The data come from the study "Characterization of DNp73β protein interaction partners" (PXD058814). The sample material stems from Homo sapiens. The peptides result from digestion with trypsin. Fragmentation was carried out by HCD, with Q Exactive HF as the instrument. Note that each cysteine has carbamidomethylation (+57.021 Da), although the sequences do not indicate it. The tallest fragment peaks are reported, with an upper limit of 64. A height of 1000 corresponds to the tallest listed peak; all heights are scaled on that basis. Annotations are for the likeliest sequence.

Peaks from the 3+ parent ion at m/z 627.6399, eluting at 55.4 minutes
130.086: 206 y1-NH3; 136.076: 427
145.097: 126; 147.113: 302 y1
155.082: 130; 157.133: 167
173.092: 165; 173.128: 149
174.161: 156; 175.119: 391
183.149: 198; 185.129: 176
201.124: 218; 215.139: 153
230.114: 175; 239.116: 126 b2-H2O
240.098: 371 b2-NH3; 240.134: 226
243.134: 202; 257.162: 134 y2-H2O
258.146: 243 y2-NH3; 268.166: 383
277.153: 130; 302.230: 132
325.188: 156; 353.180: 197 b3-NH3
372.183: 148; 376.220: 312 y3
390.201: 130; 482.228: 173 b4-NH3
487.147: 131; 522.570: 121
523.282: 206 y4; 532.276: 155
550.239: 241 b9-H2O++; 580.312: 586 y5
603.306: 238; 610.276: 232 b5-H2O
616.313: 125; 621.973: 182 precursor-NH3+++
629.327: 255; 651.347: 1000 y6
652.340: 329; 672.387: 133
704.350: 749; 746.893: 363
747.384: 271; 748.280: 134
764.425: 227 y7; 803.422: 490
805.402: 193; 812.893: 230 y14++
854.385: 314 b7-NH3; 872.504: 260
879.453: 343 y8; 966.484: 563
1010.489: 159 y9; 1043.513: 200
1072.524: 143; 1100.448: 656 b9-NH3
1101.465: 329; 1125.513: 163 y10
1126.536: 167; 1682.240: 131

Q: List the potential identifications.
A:
* QQLEEKDMDIAGFTQK (0.99)